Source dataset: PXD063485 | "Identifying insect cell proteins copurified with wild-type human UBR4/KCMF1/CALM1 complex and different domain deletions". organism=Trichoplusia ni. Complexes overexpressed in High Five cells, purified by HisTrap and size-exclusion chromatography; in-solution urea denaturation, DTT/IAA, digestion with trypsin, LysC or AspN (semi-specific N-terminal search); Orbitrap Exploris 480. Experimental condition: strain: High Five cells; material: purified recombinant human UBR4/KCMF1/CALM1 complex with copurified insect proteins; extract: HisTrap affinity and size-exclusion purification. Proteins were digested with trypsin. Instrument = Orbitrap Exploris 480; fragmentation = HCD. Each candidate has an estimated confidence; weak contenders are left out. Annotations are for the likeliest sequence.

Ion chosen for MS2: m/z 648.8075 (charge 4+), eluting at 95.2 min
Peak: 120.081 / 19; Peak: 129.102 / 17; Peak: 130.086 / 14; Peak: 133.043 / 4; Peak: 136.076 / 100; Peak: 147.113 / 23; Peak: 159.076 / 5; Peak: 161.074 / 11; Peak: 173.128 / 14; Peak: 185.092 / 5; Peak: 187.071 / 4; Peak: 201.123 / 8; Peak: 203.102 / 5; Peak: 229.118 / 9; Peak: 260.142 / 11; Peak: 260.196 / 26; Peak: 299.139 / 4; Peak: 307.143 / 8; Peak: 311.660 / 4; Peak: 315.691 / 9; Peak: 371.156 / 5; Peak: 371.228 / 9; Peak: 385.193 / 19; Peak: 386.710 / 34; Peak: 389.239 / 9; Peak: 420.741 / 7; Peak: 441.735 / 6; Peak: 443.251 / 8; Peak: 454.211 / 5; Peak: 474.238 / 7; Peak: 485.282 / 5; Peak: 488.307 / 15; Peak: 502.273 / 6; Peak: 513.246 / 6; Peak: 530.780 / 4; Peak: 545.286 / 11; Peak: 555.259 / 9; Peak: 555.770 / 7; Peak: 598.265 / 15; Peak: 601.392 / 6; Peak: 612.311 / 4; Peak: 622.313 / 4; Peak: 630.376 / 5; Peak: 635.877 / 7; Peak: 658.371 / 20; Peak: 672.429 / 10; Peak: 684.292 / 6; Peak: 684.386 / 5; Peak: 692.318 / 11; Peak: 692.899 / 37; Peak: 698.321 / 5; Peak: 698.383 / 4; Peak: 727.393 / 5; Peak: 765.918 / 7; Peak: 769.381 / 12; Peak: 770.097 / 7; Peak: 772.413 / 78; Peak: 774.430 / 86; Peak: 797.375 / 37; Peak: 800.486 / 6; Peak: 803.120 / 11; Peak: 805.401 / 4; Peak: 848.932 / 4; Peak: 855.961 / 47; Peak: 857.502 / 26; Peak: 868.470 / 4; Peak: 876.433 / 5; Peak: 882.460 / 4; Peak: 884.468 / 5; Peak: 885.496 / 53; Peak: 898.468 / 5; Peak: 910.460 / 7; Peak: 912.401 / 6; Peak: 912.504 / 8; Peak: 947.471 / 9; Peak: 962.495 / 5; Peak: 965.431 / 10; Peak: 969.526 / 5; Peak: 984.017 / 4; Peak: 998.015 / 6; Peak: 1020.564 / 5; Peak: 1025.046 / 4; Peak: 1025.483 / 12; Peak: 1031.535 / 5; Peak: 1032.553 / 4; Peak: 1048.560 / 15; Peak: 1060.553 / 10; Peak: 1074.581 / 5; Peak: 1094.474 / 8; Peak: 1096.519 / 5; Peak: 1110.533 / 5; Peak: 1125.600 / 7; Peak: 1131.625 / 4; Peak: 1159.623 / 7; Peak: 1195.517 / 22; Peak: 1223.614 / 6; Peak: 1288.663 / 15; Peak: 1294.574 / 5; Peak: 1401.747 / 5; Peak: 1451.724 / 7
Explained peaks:
m/z 120.081: imm. F
m/z 129.102: y1-H2O
m/z 130.086: y1-NH3
m/z 133.043: imm. C(cam)
m/z 136.076: imm. Y
m/z 147.113: y1
m/z 307.143: y2
m/z 454.211: y3
m/z 513.246: b8^2
m/z 555.259: y4
m/z 598.265: y9^2
m/z 692.318: y5
m/z 698.321: y11^2
m/z 769.381: a6
m/z 797.375: b6
m/z 805.401: y6
m/z 882.460: a7
m/z 910.460: b7
m/z 965.431: y7
m/z 1025.483: b8
m/z 1094.474: y8
m/z 1096.519: b9
m/z 1195.517: y9
Possible identities: {"IC[Carbamidomethyl]RGYFIDATTVTEC[Carbamidomethyl]LHTFC[Carbamidomethyl]K": "99%"}
Modified residues: carbamidomethylation on C2, carbamidomethylation on C15 and carbamidomethylation on C20
Calculated monoisotopic mass: 2591.1971 Da
Mass error: +1.5 ppm
Bonds covered: 14 of 20
Precursor neutral mass: 2591.201 Da
Order taken from the database: I1-F6, T11-V12